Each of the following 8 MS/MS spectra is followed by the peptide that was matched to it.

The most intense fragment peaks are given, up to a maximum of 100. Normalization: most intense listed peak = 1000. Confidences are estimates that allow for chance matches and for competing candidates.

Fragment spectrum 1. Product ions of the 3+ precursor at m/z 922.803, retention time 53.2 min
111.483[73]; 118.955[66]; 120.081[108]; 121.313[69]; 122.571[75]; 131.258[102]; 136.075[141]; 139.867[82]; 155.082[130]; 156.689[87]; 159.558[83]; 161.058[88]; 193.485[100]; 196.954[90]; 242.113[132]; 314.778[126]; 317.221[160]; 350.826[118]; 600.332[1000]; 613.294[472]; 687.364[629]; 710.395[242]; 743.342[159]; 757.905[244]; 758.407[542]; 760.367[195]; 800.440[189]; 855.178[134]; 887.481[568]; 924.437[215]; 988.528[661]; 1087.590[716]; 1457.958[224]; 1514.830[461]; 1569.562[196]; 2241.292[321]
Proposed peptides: {"NEQQLFYISQPGSSVVTSLSPGEAVK isolated at M+1": "85%"}
Residues whose order the peaks leave open: N1-L5, Y7-Q10, P11-V15, P21-E23, A24-K26
Assigned peaks: 120.081: imm. F, 136.075: imm. Y, 155.082: internal PG, 242.113: internal PGS, 317.221: y3, 600.332: y6, 613.294: b5, 687.364: y7, 743.342: b6-NH3, 757.905: y16++, 758.407: y16++ iso1, 760.367: b6, 800.440: y8, 887.481: y9, 988.528: y10, 1087.590: y11, 1514.830: y16

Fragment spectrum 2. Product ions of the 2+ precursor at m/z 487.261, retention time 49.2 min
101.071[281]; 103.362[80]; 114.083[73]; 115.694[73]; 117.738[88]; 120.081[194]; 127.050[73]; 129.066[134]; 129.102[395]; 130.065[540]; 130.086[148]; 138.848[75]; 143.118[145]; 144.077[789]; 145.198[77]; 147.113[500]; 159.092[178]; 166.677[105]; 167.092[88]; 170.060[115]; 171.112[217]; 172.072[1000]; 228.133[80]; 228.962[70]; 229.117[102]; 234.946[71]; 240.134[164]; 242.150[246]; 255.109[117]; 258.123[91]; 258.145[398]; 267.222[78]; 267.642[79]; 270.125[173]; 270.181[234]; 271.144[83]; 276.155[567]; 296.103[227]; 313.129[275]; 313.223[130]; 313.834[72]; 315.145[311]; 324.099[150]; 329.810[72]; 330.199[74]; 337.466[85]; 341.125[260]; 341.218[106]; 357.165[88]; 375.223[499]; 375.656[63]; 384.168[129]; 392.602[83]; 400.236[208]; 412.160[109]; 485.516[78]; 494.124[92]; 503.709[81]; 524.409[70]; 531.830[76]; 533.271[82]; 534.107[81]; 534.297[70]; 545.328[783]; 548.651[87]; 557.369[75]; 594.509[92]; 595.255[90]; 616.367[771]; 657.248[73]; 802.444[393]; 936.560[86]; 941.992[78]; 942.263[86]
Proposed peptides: {"[Carbamyl]-QWAGLVEK": "99%"}
Residues whose order the peaks leave open: G4-L5
Assigned peaks: 101.071: imm. Q, 129.066: internal AG, 129.102: y1-H2O, 130.086: y1-NH3, 143.118: internal GL-CO, 144.077: a1, 147.113: y1, 159.092: imm. W, 171.112: internal GL, 172.072: b1, 229.117: internal VE, 242.150: internal AGL, 258.123: internal WA, 258.145: y2-H2O, 270.181: internal GLV, 276.155: y2, 315.145: internal WAG, 341.125: b2-NH3, 341.218: internal AGLV, 375.223: y3, 412.160: b3-NH3, 545.328: y5, 616.367: y6, 802.444: y7

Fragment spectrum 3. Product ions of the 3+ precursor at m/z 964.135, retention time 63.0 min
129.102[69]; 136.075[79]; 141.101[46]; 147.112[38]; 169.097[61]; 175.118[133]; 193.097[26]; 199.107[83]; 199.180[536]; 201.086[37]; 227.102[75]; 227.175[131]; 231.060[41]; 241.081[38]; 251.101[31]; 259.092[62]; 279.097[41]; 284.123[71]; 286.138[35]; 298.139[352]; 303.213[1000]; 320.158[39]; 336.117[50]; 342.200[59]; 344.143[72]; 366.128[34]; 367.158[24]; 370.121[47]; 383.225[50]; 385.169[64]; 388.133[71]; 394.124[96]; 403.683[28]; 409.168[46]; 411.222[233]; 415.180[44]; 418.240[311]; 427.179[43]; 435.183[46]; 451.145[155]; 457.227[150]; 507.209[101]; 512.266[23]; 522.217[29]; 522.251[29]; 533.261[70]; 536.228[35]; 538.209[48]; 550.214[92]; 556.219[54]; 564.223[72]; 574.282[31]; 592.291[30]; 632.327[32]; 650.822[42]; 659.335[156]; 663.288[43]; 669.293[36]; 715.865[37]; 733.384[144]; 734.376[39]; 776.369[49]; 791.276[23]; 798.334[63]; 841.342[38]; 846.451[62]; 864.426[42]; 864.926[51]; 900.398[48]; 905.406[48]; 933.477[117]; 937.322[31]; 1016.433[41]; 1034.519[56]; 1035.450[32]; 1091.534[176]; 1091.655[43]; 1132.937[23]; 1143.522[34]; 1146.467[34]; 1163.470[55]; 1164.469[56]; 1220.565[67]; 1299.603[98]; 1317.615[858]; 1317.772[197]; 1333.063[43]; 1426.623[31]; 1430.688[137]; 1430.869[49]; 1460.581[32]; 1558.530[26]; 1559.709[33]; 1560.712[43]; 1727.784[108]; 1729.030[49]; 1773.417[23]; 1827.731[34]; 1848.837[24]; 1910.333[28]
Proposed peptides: {"LIDDYGVEEEPAELPEGTSLTVDN[Deamidated]KR": "99%"}
Residues whose order the peaks leave open: Y5-V7, E8-E13, P15-S19
Assigned peaks: 136.075: imm. Y, 175.118: y1, 199.180: a2, 227.175: b2, 284.123: internal PEG, 286.138: internal GVE, 298.139: internal EPA, 303.213: y2, 320.158: internal YGV, 336.117: internal DYG, 342.200: b3, 344.143: internal IDD, 370.121: internal EEE-H2O, 385.169: internal PEGT, 388.133: internal EEE, 394.124: internal DDY, 411.222: internal PAEL, 415.180: internal GVEE, 418.240: y3, 427.179: internal EEPA, 435.183: internal DYGV, 451.145: internal DDYG, 457.227: b4, 507.209: internal IDDY, 533.261: y4, 632.327: y5, 650.822: y12-NH3++, 659.335: y12++, 715.865: y13++, 733.384: y6, 776.369: b7, 846.451: y7

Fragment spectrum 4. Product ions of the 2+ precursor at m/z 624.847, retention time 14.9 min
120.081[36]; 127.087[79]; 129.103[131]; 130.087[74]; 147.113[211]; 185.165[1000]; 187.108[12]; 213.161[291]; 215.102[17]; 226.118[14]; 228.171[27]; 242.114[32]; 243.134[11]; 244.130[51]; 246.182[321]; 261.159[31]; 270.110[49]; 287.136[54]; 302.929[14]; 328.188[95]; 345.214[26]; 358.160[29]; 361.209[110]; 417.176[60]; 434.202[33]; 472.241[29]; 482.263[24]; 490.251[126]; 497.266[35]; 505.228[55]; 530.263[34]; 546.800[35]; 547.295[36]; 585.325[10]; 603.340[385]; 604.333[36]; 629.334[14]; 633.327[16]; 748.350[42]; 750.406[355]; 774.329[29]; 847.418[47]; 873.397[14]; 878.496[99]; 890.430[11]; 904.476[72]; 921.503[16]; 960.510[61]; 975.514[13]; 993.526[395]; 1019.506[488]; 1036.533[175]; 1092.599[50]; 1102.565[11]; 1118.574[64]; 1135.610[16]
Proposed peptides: {"[Carbamyl]-LVDKFLEDVK": "98%"}
Residues whose order the peaks leave open: none
Assigned peaks: 120.081: imm. F, 129.103: a1, 130.087: y1-NH3, 147.113: y1, 187.108: internal VD-CO, 215.102: internal VD, 228.171: a2, 243.134: internal LE, 244.130: internal DK, 246.182: y2, 261.159: internal FL, 358.160: internal LED, 361.209: y3, 472.241: y4-H2O, 482.263: b4-NH3, 490.251: y4, 497.266: y8++, 505.228: internal FLED, 546.800: y9++, 585.325: y5-H2O, 603.340: y5, 629.334: b5-NH3, 750.406: y6, 878.496: y7, 975.514: y8-H2O, 993.526: y8, 1092.599: y9

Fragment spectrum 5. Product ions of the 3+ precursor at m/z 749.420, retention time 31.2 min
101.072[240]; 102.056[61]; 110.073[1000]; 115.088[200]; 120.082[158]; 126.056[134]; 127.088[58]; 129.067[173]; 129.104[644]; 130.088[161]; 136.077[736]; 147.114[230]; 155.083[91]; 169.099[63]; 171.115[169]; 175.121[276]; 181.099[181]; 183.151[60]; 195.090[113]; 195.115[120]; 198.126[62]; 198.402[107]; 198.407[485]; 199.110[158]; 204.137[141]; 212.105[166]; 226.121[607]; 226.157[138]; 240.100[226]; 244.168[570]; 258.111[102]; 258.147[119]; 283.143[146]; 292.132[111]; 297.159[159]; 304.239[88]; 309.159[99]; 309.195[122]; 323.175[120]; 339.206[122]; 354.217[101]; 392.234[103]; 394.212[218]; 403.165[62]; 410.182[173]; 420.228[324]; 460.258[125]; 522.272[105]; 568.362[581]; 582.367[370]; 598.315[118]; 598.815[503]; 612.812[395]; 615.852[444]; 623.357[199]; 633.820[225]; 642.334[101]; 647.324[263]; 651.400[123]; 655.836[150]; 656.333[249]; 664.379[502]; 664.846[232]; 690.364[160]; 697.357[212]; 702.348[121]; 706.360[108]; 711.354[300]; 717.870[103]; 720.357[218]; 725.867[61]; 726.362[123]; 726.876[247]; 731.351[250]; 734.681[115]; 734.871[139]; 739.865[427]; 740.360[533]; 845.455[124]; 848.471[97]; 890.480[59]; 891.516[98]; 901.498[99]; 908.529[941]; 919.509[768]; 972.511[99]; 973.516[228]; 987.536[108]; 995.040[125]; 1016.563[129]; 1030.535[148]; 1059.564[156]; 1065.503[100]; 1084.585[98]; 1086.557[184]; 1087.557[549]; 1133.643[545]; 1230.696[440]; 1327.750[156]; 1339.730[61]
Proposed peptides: {"KTPAPQPQAPPPQPTQPLQPK": "99%"}
Residues whose order the peaks leave open: K1-Q6, P7-Q8, P12-Q13, P14-Q16, P17-Q19
Assigned peaks: 101.072: imm. Q, 129.104: y1-H2O, 130.088: y1-NH3, 147.114: y1, 226.157: y2-H2O, 244.168: y2, 297.159: internal APQ, 309.195: b3-H2O, 323.175: internal PQP, 339.206: internal QPL, 354.217: y3-H2O, 394.212: internal PAPQ, 420.228: internal PPPQ, 460.258: b9++, 522.272: internal PQPQA, 582.367: y5, 615.852: y11++, 623.357: b6, 664.379: y12++, 848.471: b8, 891.516: a9, 901.498: b9-H2O, 908.529: y8, 919.509: b9, 1016.563: b10, 1133.643: y10, 1230.696: y11, 1327.750: y12

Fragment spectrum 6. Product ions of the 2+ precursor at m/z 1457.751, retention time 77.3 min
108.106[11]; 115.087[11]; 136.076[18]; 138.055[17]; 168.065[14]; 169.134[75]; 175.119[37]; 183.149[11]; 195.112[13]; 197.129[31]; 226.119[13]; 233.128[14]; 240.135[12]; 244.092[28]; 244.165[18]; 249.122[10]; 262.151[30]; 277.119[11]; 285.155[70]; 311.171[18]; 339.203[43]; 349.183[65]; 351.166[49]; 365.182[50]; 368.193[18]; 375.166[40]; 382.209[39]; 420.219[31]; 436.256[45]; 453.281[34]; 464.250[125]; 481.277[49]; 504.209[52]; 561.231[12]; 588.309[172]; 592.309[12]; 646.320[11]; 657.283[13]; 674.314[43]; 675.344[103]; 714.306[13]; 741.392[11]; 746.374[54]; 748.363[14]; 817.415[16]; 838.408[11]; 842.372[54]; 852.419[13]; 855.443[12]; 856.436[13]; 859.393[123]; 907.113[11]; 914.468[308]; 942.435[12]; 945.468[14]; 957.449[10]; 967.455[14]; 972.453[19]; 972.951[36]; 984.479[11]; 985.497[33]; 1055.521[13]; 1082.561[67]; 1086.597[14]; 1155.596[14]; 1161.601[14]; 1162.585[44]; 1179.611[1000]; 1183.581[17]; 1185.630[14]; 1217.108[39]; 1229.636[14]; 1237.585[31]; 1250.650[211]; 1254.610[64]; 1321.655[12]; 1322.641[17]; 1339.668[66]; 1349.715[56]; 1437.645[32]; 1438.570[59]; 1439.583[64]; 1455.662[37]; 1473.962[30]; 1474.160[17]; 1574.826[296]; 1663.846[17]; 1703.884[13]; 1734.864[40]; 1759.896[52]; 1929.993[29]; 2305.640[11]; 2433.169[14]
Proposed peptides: {"IGNPVPYNEGLGQPQVAPPAPAASPAASSR isolated at M+1": "90%"}
Residues whose order the peaks leave open: I1-N3, P6-Y7, G10-L11, G12-Q13, P14-Q15, P25-A26
Assigned peaks: 136.076: imm. Y, 169.134: internal PV-CO, 175.119: y1, 195.112: internal PP, 197.129: internal PV, 226.119: internal QP, 240.135: internal APA, 244.092: internal NE, 262.151: y2, 285.155: b3, 311.171: internal NPV, 349.183: y3, 365.182: b4-NH3, 368.193: internal GNPV, 375.166: internal PYN, 382.209: b4, 420.219: y4, 453.281: a5, 464.250: b5-NH3, 481.277: b5, 504.209: internal PYNE, 561.231: internal PYNEG, 588.309: y6, 674.314: internal PYNEGL, 675.344: y7, 741.392: b7, 746.374: y8, 817.415: y9, 838.408: b8-NH3, 855.443: b8, 914.468: y10, 967.455: b9-NH3, 984.479: b9, 985.497: y11, 1082.561: y12, 1161.601: y13-H2O, 1162.585: y13-NH3, 1179.611: y13, 1217.108: y25++, 1250.650: y14, 1321.655: b13-H2O, 1322.641: b13-NH3, 1339.668: b13, 1349.715: y15, 1574.826: y17, 1663.846: b16, 1734.864: b17, 1759.896: y19, 1929.993: y21

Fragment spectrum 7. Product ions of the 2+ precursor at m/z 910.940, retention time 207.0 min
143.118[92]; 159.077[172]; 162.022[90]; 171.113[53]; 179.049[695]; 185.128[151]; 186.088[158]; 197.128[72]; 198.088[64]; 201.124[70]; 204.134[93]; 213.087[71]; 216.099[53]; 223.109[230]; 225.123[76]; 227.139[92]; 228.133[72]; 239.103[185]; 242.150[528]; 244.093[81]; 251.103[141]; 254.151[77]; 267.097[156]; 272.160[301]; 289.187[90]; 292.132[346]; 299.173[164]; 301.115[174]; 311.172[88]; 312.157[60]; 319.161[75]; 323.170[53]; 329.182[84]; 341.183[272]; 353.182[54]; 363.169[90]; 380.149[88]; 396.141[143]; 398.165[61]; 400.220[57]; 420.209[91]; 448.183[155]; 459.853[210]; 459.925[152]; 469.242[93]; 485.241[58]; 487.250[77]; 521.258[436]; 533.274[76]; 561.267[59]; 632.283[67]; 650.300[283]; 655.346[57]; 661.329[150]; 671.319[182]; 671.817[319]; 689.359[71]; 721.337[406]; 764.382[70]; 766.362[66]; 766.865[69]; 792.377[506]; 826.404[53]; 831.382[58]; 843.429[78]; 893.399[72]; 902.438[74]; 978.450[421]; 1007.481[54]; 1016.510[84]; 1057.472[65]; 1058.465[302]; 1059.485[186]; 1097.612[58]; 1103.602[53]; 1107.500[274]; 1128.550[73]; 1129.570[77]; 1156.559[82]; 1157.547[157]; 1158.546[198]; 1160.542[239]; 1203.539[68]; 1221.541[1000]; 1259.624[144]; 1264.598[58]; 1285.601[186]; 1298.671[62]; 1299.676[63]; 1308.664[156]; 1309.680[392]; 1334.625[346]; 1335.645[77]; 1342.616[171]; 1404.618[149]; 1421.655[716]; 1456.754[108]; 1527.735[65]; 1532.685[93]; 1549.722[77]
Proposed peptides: {"SALQSINEWAAQ[Deamidated]TTDGK": "99%"}
Residues whose order the peaks leave open: S1-A2, G16-K17
Assigned peaks: 159.077: b2, 204.134: y2, 254.151: b3-H2O, 272.160: b3, 311.172: internal LQS-H2O, 319.161: y3, 329.182: internal LQS, 400.220: b4, 420.209: y4, 469.242: b5-H2O, 487.250: b5, 521.258: y5, 632.283: y6-H2O, 650.300: y6, 721.337: y7, 766.362: y14-H2O++, 766.865: y14-H2O++ iso1, 792.377: y8, 826.404: b8-NH3, 843.429: b8, 978.450: y9, 1107.500: y10, 1203.539: y11-H2O, 1221.541: y11, 1334.625: y12, 1404.618: y13-NH3, 1421.655: y13, 1532.685: y14-NH3, 1549.722: y14

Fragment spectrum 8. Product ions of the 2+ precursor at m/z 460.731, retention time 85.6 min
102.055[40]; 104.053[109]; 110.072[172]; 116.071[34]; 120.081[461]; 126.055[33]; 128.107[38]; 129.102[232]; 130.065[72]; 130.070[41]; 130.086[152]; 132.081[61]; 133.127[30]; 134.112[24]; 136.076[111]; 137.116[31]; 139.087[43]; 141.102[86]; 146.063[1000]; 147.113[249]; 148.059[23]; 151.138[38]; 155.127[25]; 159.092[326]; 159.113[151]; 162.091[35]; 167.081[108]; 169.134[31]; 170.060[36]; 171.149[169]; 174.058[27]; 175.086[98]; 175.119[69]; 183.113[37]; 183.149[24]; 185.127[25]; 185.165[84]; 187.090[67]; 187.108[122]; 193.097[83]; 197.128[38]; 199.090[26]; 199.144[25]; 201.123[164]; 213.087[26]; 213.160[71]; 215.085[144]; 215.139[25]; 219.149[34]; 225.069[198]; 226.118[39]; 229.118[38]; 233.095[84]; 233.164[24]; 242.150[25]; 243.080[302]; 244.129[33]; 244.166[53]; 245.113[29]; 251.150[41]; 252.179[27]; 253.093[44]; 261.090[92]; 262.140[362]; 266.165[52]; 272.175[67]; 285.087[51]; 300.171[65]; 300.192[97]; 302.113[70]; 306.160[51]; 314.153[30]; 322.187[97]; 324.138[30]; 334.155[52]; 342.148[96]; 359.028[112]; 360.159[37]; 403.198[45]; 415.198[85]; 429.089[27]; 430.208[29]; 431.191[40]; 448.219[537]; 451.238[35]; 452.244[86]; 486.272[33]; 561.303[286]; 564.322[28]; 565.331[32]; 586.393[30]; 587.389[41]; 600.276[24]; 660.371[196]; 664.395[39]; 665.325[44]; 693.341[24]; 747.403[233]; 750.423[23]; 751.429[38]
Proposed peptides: {"[Acetyl]-MSVIWDK": "99%"}
Residues whose order the peaks leave open: none
Assigned peaks: 104.053: imm. M, 129.102: y1-H2O, 130.086: y1-NH3, 146.063: a1, 147.113: y1, 159.092: imm. W, 159.113: internal SV-CO, 174.058: b1, 185.165: internal VI-CO, 187.108: internal SV, 213.160: internal VI, 233.095: a2, 243.080: b2-H2O, 244.129: y2-H2O, 245.113: y2-NH3, 261.090: b2, 262.140: y2, 272.175: internal IW-CO, 300.171: internal IW, 300.192: internal SVI, 302.113: internal WD, 342.148: b3-H2O, 360.159: b3, 415.198: internal IWD, 430.208: y3-H2O, 431.191: y3-NH3, 448.219: y3, 486.272: internal SVIW, 561.303: y4, 660.371: y5, 747.403: y6

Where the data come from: The sample was taken from Homo sapiens. Digestion of the proteins employed trypsin. For these spectra the fragmentation method was HCD.